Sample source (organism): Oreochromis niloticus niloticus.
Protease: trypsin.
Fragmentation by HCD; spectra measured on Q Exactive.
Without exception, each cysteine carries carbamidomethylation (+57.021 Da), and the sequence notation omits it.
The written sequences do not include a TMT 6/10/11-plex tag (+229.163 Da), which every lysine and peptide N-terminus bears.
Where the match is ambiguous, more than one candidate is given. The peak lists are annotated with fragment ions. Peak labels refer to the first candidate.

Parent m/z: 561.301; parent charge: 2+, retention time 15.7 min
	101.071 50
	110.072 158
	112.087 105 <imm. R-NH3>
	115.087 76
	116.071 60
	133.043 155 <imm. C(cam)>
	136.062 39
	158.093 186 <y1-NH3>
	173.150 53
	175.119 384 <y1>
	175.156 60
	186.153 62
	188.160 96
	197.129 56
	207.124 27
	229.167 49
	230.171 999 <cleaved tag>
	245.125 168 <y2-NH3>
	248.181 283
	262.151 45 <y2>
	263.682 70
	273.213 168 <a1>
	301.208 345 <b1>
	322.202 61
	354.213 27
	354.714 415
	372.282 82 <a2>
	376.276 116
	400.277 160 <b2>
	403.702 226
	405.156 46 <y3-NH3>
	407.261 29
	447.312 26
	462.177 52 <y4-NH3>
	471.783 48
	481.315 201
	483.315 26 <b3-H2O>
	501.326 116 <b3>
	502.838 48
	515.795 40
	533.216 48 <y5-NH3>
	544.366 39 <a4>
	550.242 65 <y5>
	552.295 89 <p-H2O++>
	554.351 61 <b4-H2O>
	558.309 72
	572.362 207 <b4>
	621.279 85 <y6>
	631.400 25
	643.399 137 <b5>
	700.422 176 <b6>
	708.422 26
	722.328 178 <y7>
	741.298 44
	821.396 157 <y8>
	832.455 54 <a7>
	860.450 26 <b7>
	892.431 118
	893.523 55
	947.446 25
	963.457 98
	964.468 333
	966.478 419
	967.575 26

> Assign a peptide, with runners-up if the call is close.
AVTAAGCSR 99%